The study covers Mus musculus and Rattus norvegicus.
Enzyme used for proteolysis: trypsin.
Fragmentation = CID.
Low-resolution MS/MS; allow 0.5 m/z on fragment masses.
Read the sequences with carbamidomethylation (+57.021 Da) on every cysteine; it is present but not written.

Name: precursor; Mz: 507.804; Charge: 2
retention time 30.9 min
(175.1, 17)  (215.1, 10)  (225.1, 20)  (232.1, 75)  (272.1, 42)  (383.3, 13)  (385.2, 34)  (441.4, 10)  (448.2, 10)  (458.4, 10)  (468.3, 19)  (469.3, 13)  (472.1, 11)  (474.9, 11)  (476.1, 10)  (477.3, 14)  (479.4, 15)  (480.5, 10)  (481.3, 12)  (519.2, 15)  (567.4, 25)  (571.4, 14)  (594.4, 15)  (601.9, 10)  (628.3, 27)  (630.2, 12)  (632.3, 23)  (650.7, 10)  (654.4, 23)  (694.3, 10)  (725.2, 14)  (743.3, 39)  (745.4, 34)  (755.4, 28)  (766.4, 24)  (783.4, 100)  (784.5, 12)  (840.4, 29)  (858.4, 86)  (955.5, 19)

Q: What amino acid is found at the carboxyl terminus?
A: Arginine [R].

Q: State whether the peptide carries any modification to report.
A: The answer is no.

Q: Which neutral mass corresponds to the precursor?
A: 1013.593 Da, the result of (m/z minus 1.00728) times 2.

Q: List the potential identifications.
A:
1. RLLLASEGR: 0.99

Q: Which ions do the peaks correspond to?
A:
175.1  y1
232.1  y2
448.2  y4
519.2  y5
632.3  y6
745.4  y7
858.4  y8
383.3  b3
567.4  b5
654.4  b6
783.4  b7
840.4  b8
215.1  y2-NH3
479.4  b4-NH3
766.4  b7-NH3
468.3  a4
755.4  a7
784.5  b7 iso1

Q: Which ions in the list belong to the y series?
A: y1, y2, y4, y5, y6, y7 and y8.

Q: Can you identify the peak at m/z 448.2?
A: That's y4 at m/z 448.2, in other words the last 4 residues (SEGR), charge 1+.